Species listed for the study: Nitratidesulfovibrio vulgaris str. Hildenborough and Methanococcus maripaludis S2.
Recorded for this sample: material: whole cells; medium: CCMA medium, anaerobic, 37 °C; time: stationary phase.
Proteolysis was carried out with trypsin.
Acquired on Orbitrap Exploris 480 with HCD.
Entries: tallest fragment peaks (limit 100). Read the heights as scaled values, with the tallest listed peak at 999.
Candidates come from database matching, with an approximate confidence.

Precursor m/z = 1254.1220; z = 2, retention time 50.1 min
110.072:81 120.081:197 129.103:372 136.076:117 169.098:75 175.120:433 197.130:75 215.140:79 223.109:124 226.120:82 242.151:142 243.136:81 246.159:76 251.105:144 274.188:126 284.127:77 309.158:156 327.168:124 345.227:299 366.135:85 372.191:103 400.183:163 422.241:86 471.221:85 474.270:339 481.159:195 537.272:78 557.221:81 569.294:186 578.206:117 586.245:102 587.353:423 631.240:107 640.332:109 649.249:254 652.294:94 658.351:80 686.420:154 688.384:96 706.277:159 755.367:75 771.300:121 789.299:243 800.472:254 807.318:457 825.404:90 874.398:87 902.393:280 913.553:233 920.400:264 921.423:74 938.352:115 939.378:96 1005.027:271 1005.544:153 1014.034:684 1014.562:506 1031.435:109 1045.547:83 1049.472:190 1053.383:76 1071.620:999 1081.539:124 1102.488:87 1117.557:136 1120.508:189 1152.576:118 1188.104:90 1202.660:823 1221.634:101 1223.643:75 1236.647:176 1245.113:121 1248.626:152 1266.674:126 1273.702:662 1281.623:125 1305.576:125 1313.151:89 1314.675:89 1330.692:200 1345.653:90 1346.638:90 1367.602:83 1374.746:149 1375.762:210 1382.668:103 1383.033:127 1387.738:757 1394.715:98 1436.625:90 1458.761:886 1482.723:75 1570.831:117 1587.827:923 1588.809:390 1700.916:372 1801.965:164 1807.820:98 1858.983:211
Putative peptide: SYDDPAGTIEANAMGTLNVLEAVR
Confidence in the match: secure, 99%
Close rivals: none found
Chemical formula: C106H171N29O39S | Cleavages seen: 21 of 23 | Observed mass: 2506.229 Da
Fragment matches: [(136.076, "imm(Y)"), (169.098, "internal PA"), (175.120, "y1"), (197.130, "internal TI-18"), (215.140, "internal TI"), (223.109, "a2"), (226.120, "internal PAG"), (243.136, "internal IE"), (251.105, "b2"), (274.188, "y2"), (284.127, "internal DPA"), (327.168, "internal PAGT"), (345.227, "y3"), (366.135, "b3"), (474.270, "y4"), (481.159, "b4"), (569.294, "internal PAGTIE"), (578.206, "b5"), (587.353, "y5"), (631.240, "b6-18"), (649.249, "b6"), (686.420, "y6"), (706.277, "b7"), (789.299, "b8-18"), (800.472, "y7"), (807.318, "b8"), (902.393, "b9-18"), (913.553, "y8"), (920.400, "b9"), (1005.027, "y20-18(2+)"), (1005.544, "y20-17(2+)"), (1014.034, "y20(2+)"), (1031.435, "b10-18"), (1071.620, "y10"), (1102.488, "b11-18"), (1202.660, "y11"), (1245.113, "parent-18(2+)"), (1273.702, "y12"), (1305.576, "b13"), (1387.738, "y13"), (1436.625, "b14"), (1458.761, "y14"), (1587.827, "y15"), (1700.916, "y16"), (1801.965, "y17"), (1858.983, "y18")]